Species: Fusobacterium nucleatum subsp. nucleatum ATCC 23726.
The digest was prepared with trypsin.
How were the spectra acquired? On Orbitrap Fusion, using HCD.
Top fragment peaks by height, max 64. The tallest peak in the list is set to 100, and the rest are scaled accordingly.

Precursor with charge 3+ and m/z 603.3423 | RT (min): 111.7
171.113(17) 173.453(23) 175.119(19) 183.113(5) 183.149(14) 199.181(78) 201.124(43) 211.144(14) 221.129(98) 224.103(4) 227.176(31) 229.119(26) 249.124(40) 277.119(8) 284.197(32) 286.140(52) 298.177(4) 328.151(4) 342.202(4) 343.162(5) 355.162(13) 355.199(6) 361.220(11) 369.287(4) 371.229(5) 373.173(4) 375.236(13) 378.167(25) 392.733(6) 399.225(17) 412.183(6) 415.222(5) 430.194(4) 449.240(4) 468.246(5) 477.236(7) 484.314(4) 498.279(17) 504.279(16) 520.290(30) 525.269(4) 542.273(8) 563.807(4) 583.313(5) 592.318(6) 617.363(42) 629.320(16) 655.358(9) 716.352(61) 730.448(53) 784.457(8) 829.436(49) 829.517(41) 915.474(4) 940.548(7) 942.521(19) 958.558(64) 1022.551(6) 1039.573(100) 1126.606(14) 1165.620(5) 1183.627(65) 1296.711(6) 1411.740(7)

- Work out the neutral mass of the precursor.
  Using (m/z − 1.00728) × 3, the mass is 1807.005 Da.

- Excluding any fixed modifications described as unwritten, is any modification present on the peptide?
  No reportable modification.

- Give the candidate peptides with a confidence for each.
  #1 ILGIDIGSPLLSMHSVR	very high, 99%

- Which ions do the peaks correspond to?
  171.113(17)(internal LG) 173.453(23)(unknown) 175.119(19)(y1) 183.113(5)(internal LS-H2O) 183.149(14)(internal PL-CO) 199.181(78)(a2) 201.124(43)(internal LS) 211.144(14)(internal PL) 221.129(98)(unknown) 224.103(4)(unknown) 227.176(31)(b2) 229.119(26)(internal ID) 249.124(40)(unknown) 277.119(8)(unknown) 284.197(32)(b3) 286.140(52)(internal GID) 298.177(4)(internal SPL) 328.151(4)(unknown) 342.202(4)(internal IDI) 343.162(5)(unknown) 355.162(13)(unknown) 355.199(6)(internal IGSP) 361.220(11)(y3) 369.287(4)(unknown) 371.229(5)(unknown) 373.173(4)(internal DIGS) 375.236(13)(unknown) 378.167(25)(unknown) 392.733(6)(unknown) 399.225(17)(internal LGID) 412.183(6)(unknown) 415.222(5)(y7^2) 430.194(4)(unknown) 449.240(4)(unknown) 468.246(5)(unknown) 477.236(7)(unknown) 484.314(4)(unknown) 498.279(17)(y4) 504.279(16)(unknown) 520.290(30)(y9^2) 525.269(4)(unknown) 542.273(8)(unknown) 563.807(4)(y10^2) 583.313(5)(y11-H2O^2) 592.318(6)(y11^2) 617.363(42)(unknown) 629.320(16)(y5) 655.358(9)(unknown) 716.352(61)(y6) 730.448(53)(unknown) 784.457(8)(unknown) 829.436(49)(y7) 829.517(41)(unknown) 915.474(4)(unknown) 940.548(7)(unknown) 942.521(19)(y8) 958.558(64)(unknown) 1022.551(6)(y9-NH3) 1039.573(100)(y9) 1126.606(14)(y10) 1165.620(5)(y11-H2O) 1183.627(65)(y11) 1296.711(6)(y12) 1411.740(7)(y13)
Further peaks fit a co-eluting peptide: TFEVILESLR (2+), giving b2 249.124, y3 375.236, b3 378.167, b4 477.236, y4 504.279, y5 617.363, y6 730.448, y7 829.517, y8 958.558